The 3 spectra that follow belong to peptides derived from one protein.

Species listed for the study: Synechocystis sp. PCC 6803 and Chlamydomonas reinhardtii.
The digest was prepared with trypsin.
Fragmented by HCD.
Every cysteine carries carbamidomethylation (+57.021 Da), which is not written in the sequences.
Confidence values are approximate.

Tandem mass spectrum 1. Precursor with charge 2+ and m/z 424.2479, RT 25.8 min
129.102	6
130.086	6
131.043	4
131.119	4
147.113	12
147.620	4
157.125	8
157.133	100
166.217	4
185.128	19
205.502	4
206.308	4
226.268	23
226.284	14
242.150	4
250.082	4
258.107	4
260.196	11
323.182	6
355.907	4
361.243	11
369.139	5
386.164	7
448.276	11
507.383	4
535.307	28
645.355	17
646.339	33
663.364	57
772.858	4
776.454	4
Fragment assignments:
  147.113 y1
  260.196 y2
  361.243 y3
  448.276 y4
  535.307 y5
  663.364 y6
  776.454 y7
  185.128 b2
  129.102 y1-H2O
  130.086 y1-NH3
  645.355 y6-H2O
  646.339 y6-NH3
  323.182 y6-H2O^2+
  157.133 a2
  242.150 internal LQ
ID: ALQSSTLK
Conf.: 99%
Other possibilities: none

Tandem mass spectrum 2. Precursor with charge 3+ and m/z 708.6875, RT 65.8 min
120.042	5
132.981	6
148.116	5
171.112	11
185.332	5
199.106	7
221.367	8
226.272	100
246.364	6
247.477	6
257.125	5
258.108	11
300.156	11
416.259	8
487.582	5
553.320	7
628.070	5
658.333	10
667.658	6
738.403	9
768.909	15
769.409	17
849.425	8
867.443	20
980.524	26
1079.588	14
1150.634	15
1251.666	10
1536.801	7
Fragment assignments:
  416.259 y4
  553.320 y5
  738.403 y7
  867.443 y8
  980.524 y9
  1079.588 y10
  1150.634 y11
  1251.666 y12
  1536.801 y15
  768.909 y15^2+
  171.112 b2
  300.156 b3
  849.425 y8-H2O
  258.108 internal GEA
  769.409 y15^2+ isotope
ID: IGEAGCPSTTAVLENAHGLAR
Conf.: 99%
Other possibilities: none

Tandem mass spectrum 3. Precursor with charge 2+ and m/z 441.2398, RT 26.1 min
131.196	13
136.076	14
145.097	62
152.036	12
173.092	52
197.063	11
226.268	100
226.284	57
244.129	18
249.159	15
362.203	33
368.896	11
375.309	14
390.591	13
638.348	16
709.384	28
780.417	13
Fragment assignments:
  362.203 y3
  638.348 y5
  709.384 y6
  780.417 y7
  173.092 b2
  244.129 b3
  145.097 a2
  136.076 imm. Y
ID: TAAYISQK
Conf.: 99%
Other possibilities: none

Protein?
Fructose-bisphosphate aldolase (CHLRE_01g006950v5, A8JCY4, Chlamydomonas reinhardtii).

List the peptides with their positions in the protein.
TAAYISQK (44-51), IGEAGCPSTTAVLENAHGLAR (178-198), ALQSSTLK (330-337).

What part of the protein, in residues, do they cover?
Sequence coverage: 37/391 residues, 9%.